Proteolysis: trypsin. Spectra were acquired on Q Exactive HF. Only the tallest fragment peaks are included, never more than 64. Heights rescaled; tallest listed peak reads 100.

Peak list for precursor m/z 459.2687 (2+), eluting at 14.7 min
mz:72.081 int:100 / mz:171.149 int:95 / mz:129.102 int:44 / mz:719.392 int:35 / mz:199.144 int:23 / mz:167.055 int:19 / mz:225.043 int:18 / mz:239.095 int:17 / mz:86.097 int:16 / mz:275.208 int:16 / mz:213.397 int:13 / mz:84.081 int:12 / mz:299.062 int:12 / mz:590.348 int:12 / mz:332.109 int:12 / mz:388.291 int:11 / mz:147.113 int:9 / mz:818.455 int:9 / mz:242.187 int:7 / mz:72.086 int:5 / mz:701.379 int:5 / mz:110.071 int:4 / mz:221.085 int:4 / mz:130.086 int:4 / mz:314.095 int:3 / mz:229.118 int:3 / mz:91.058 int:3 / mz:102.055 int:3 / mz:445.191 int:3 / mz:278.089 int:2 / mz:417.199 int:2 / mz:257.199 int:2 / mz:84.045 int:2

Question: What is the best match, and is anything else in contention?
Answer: VVESDLKK
ID confidence: 99%
Other candidates: nothing close

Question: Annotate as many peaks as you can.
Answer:
72.081 → imm. V
84.045 → imm. E-H2O
84.081 → imm. K-NH3
86.097 → imm. L/I
102.055 → imm. E
129.102 → y1-H2O
130.086 → y1-NH3
147.113 → y1
171.149 → a2
199.144 → b2
229.118 → int. VE
242.187 → int. LK
257.199 → y2-H2O
275.208 → y2
314.095 → int. ESD-H2O
332.109 → int. ESD
388.291 → y3
445.191 → int. ESDL
590.348 → y5
701.379 → y6-H2O
719.392 → y6
818.455 → y7

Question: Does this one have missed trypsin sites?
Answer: Total missed: 1 (after K7).

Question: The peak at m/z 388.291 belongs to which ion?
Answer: The ion observed at m/z 388.291 is y3. It represents the last 3 residues (LKK), charge 1+.